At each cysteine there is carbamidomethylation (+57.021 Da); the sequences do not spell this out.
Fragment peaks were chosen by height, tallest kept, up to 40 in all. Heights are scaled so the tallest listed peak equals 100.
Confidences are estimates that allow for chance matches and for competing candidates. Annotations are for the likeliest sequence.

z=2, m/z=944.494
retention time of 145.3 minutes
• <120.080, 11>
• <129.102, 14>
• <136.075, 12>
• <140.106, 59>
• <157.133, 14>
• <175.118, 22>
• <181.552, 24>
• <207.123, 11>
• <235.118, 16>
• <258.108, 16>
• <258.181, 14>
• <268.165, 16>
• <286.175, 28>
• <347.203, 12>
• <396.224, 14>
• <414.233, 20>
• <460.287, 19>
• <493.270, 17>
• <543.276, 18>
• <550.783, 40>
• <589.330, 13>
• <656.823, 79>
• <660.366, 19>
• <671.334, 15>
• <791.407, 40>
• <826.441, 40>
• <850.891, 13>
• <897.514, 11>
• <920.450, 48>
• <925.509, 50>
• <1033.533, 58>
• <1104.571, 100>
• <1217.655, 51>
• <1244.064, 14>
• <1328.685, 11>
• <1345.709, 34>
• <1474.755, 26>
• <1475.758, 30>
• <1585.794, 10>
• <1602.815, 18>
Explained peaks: y1 +R 175.118, y3 +TA 347.203, y4 +L 460.287, y5 +E 589.330, y6 +A 660.366, y7 +M 791.407, y8 +E 920.450, y9 +L 1033.533, y10 +A 1104.571, y11 +L 1217.655, y12 +Q 1345.709, y13 +E 1474.755, y14 +Q 1602.815, b2 +K[+56.0262]T 286.175, b3 +Q 414.233, b4 +E 543.276, b5 +Q 671.334, y12-NH3 1328.685, y14-NH3 1585.794, b2-H2O 268.165, b3-H2O 396.224, a1 157.133, a2 258.181, int(QE) 258.108, y13 isotope 1475.758
Peptide matches:
1. K[+56.0262]TQEQLALEMAELTAR (prob. 0.85)
Chemical formula: C80H138N22O28S
Matched intensity: 62%
Bond coverage: 13 of 15
Protein: Moesin (MSN, P26038)
Residues: 412-427
Residues whose order the peaks leave open: K1-T2, T14-A15

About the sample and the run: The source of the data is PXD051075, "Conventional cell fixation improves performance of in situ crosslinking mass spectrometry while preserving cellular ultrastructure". The study's record names Escherichia coli and Homo sapiens. Sample conditions: strain: A549; material: cells; treatment: no fixation; dose: 1 mM labeling reagent; time: 30 min labeling; medium: Ham's F-12K with 10% FBS. The digestion used trypsin. The instrument in this experiment was Orbitrap Eclipse; ions were fragmented by HCD.